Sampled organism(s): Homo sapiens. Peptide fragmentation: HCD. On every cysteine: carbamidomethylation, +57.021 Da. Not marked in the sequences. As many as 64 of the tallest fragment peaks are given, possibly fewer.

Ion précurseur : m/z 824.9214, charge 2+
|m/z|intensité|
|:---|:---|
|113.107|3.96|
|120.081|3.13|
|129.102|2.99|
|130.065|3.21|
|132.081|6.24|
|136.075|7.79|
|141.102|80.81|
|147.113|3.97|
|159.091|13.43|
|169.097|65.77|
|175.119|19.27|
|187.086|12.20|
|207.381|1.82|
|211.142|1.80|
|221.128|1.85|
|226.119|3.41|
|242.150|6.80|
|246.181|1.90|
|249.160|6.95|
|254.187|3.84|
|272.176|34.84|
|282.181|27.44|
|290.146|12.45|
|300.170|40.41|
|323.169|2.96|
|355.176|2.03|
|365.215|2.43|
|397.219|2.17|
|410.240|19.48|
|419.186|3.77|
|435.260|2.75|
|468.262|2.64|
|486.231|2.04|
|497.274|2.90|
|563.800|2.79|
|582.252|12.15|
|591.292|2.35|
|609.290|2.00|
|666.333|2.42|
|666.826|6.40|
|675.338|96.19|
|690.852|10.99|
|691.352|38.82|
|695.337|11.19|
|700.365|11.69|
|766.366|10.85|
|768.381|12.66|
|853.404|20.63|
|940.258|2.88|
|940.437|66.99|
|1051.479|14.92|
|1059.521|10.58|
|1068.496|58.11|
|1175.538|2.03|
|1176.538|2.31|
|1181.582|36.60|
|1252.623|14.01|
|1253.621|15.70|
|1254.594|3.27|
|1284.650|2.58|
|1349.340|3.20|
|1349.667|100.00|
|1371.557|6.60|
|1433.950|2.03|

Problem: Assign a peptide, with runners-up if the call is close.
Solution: IWPAIQSSALYEDR
Confidence in the match: confident, 99%
Also possible: n/a

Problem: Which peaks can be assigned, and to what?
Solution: 175.119 [y1]; 290.146 [y2]; 419.186 [y3]; 582.252 [y4]; 695.337 [y5]; 766.366 [y6]; 853.404 [y7]; 940.437 [y8]; 1068.496 [y9]; 1181.582 [y10]; 591.292 [y10^2]; 1252.623 [y11]; 1349.667 [y12]; 675.338 [y12^2]; 768.381 [y13^2]; 300.170 [b2]; 397.219 [b3]; 468.262 [b4]; 1051.479 [y9-NH3]; 666.333 [y12-H2O^2]; 666.826 [y12-NH3^2]; 272.176 [a2]; 141.102 [int(PA-CO)]; 169.097 [int(PA)]; 242.150 [int(IQ)]; 282.181 [int(PAI)]; 355.176 [int(WPA)]; 410.240 [int(PAIQ)]; 497.274 [int(PAIQS)]; 136.075 [Imm-Y]; 159.091 [Imm-W]; 1253.621 [y11 13C]

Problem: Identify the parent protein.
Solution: Argininosuccinate synthase (ASS1, P00966), residues 73 to 86.

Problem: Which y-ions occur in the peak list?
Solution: y1, y2, y3, y4, y5, y6, y7, y8, y9, y10, y11, y12 and y13.

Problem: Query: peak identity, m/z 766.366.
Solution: The signal at m/z 766.366 is annotated y6: the last 6 residues (ALYEDR), charge 1+.